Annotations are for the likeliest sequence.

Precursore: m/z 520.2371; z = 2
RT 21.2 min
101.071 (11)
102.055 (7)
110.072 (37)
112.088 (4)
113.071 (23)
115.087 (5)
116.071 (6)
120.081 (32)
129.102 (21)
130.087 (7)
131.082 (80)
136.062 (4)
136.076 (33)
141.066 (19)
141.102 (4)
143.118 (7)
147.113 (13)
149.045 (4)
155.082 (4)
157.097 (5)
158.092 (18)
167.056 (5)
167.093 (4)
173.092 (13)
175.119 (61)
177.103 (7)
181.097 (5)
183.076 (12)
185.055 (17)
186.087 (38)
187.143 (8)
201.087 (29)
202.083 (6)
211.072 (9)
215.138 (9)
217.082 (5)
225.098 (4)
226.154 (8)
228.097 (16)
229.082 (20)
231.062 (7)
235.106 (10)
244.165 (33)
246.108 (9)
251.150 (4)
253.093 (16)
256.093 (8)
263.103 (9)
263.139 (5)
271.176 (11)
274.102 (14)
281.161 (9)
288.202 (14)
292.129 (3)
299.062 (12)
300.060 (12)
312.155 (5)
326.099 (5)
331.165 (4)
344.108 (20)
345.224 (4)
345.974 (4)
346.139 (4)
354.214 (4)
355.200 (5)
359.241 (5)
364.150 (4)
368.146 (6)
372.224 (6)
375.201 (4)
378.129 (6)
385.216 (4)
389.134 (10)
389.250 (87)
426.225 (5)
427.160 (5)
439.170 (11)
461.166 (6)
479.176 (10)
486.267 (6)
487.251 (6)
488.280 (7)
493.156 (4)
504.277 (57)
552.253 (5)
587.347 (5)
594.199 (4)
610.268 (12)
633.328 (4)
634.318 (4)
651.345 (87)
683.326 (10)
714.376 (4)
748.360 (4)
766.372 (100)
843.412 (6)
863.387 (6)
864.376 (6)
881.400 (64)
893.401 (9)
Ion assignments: 766.372 y6 | 389.250 y3 | 651.345 y5 | 131.082 a1 | 881.400 y7 | 175.119 y1 | 504.277 y4 | 120.081 immonium F | 158.092 y1-NH3 | 288.202 y2 | 274.102 b2 | 271.176 y2-NH3 | 389.134 b3 | 479.176 internal DFDT | 235.106 internal DF-CO | 215.138 internal TI | 263.103 internal DF | 246.108 a2 | 256.093 b2-H2O | 187.143 internal TI-CO | 231.062 internal DD | 372.224 y3-NH3 | 487.251 y4-NH3 | 864.376 y7-NH3 | 378.129 internal DDF | 863.387 y7-H2O | 486.267 y4-H2O | 217.082 internal DT | 748.360 y6-H2O | 364.150 internal FDT | 112.088 immonium R-NH3 | 634.318 y5-NH3 | 346.139 internal FDT-H2O | 493.156 internal DDFD
Putative IDs:
  [Carbamidomethyl]-TDDFDTIR 90%
Formula: C43H66N12O18
Mass error: -2.1 ppm
Share of listed intensity explained: 54%
Cleavages seen: 7 of 7
Protein match: DNA-directed RNA polymerase subunit beta' (rpoC, A0AA91DHX9)
Residues: 10-17
Residues the ladder does not order: none

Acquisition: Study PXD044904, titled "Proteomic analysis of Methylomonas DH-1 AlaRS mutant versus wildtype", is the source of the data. Taxon: Methylomonas sp. The sample: strain: DH-1; material: cells; medium: nitrate mineral salts medium with 20% methane. Proteins were subjected to digestion with trypsin. The measurements used Q Exactive Plus as the mass spectrometer and HCD for fragmentation.